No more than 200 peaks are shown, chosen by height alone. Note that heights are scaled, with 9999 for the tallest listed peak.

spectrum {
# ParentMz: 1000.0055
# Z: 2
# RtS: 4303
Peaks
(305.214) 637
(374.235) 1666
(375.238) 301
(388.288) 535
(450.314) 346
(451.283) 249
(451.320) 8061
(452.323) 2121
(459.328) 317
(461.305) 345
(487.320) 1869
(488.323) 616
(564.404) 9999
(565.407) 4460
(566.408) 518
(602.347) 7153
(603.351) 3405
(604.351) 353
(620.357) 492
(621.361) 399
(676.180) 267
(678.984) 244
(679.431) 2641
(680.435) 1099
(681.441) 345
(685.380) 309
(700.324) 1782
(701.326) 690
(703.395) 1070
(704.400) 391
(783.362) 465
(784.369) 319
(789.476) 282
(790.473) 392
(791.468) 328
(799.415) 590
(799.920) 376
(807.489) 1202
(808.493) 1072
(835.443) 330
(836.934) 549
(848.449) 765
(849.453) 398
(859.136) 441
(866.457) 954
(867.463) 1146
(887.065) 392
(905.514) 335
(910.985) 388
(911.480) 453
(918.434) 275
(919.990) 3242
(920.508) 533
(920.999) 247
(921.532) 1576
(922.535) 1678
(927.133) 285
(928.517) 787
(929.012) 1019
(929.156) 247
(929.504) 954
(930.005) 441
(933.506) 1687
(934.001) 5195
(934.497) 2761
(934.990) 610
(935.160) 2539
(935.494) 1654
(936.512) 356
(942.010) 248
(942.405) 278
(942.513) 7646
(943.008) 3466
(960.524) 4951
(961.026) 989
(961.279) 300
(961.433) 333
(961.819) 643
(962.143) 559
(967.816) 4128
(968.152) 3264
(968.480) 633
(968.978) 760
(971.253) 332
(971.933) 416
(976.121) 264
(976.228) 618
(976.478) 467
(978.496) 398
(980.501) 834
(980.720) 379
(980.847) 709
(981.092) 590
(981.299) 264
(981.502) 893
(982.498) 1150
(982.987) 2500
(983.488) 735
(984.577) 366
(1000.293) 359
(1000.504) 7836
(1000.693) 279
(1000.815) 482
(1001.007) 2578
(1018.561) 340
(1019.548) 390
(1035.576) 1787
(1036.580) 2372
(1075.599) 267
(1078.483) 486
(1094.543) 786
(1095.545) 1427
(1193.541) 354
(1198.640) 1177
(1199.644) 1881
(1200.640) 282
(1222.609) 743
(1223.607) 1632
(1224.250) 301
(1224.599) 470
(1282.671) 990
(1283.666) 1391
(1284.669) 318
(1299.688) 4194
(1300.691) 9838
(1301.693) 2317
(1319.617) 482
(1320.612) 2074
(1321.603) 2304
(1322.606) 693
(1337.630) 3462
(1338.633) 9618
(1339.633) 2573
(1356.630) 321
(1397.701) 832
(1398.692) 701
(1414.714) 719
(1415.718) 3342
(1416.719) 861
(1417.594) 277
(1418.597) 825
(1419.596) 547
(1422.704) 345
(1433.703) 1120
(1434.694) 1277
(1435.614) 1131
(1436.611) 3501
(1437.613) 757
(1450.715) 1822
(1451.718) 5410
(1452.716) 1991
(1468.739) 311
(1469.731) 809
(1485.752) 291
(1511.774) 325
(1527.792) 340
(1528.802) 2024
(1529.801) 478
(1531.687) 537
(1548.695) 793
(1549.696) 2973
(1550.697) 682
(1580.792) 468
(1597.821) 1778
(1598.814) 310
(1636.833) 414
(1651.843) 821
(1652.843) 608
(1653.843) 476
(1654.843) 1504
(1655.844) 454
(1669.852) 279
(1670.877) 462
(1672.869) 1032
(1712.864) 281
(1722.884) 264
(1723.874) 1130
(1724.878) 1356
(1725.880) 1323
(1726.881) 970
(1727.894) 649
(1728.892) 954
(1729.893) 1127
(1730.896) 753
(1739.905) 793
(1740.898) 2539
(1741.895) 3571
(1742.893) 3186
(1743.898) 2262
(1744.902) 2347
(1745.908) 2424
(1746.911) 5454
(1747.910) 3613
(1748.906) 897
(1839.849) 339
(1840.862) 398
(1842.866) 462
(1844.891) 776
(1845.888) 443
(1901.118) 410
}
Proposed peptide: [+304.2071]-S[+79.9663]IDTYNNQDIK[+304.2071] - near certain
Formula: C71[13C]14H138N17[15N]4O31P
Share of listed intensity explained: 27%
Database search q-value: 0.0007
Order taken from the database: none
Interpreted peaks:
mz,ion
564.40,y2
451.32,y1
602.35,b3-H3PO4
565.41,y2 iso1
1299.69,y8
1337.63,b9-H3PO4
603.35,b3-H3PO4 iso1
679.43,y3
452.32,y1 iso1
487.32,b2-H3PO4
1450.72,b10-H3PO4
1035.58,y6
700.32,b3
922.54,y5 iso1
921.53,y5
1283.67,y8-NH3 iso1
807.49,y4
1198.64,y7
1435.61,b9
680.44,y3 iso1
808.49,y4 iso1
703.40,b4-H3PO4
1282.67,y8-NH3
866.46,b5-H3PO4
980.50,b6-H3PO4
1548.70,b10
1094.54,b7-H3PO4
1222.61,b8-H3PO4
1414.71,y9
701.33,b3 iso1
305.21,intact tag
488.32,b2-H3PO4 iso1
566.41,y2 iso2
1078.48,b6
783.36,b4-H2O
704.40,b4-H3PO4 iso1
604.35,b3-H3PO4 iso2
681.44,y3 iso2
1527.79,y10
784.37,b4-H2O iso1
1284.67,y8-NH3 iso2
789.48,y4-H2O
1417.59,b9-H2O

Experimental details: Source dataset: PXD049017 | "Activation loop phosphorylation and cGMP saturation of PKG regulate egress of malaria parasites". The sample under study is from Plasmodium falciparum 3D7. Sample conditions: strain: 3D7; material: schizonts; treatment: compound 2 for 2 h then washout for 15 min; extract: phosphopeptides (SMOAC TiO2 and Fe-NTA), high pH reversed-phase fraction; tmt mix: PKG-GFP control, pkg T695A and pkg T695E lines (rapamycin treated), 3 biological x 2 technical replicates; fraction: 4. The protein sample was treated with trypsin for digestion. The fragmentation method was CID, and the measurements were made on Orbitrap Eclipse.